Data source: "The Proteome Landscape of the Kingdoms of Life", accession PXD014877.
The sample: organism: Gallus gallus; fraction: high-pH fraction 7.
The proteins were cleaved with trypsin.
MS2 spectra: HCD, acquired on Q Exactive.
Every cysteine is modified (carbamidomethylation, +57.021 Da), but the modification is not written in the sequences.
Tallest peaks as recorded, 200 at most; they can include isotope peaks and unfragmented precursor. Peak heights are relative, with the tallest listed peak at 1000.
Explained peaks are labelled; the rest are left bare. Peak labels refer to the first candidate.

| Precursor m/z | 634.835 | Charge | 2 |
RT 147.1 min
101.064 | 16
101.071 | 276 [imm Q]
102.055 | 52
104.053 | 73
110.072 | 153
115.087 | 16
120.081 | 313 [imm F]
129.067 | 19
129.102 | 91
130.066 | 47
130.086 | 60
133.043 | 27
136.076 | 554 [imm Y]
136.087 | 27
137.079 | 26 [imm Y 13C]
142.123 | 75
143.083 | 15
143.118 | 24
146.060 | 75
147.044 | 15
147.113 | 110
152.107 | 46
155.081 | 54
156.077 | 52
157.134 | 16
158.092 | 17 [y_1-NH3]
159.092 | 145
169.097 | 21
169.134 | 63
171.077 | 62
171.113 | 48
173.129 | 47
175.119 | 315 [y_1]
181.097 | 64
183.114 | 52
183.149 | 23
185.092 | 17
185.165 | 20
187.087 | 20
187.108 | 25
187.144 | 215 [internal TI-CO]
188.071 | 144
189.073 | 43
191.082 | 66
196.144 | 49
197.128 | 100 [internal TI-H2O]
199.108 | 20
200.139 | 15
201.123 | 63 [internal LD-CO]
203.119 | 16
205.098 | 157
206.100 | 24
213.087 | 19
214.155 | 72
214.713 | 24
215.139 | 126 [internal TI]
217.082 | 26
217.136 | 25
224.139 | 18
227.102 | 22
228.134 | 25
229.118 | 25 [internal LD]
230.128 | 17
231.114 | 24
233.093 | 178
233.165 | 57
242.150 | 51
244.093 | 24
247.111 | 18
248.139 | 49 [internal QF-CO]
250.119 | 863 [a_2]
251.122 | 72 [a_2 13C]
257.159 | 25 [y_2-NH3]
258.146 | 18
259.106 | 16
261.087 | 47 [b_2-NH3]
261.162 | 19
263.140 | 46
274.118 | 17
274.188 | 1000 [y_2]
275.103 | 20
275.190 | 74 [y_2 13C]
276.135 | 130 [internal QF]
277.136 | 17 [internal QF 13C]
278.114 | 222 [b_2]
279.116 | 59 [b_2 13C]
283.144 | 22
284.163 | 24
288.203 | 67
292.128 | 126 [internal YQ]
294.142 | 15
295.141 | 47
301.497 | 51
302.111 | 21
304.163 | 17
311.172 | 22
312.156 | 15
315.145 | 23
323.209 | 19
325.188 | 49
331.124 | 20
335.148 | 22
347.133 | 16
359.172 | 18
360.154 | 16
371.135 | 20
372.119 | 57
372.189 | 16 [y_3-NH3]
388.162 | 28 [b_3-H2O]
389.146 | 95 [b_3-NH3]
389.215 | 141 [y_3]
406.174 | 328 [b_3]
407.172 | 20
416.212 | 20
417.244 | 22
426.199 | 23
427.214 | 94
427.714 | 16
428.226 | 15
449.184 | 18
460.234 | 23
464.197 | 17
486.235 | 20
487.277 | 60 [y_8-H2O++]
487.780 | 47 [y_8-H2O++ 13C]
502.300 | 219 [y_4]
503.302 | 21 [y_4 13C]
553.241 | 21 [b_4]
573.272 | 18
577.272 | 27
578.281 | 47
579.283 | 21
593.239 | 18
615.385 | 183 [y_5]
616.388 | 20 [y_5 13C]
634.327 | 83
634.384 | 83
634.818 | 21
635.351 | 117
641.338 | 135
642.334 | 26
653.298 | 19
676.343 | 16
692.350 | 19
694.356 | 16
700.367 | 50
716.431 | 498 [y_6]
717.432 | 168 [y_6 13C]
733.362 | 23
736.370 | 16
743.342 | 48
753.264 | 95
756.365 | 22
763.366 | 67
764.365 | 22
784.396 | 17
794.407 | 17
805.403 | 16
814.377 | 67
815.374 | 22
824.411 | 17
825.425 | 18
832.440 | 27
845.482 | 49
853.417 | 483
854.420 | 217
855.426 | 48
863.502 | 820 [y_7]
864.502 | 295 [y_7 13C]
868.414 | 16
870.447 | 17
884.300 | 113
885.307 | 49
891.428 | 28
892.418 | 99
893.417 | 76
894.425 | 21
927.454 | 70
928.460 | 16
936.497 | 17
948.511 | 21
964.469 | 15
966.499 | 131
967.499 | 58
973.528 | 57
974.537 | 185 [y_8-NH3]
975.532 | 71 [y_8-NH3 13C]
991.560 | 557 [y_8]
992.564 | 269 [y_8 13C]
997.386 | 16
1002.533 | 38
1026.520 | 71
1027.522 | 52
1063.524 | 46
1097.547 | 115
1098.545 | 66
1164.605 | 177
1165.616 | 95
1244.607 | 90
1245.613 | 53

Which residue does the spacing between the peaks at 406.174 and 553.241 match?
Between the peaks lies a gap of 147.067, matching phenylalanine (F), for which the residue mass is 147.068.

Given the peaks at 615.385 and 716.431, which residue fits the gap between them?
Peak-to-peak difference 101.046; matches threonine (T), residue mass 101.048.

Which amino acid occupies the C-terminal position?
Arginine, i.e. R.

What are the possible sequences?
NYQFTILDVR
Confidence: firm

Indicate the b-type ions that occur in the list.
b2, b3 and b4.

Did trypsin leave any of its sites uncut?
Missed cleavages: none.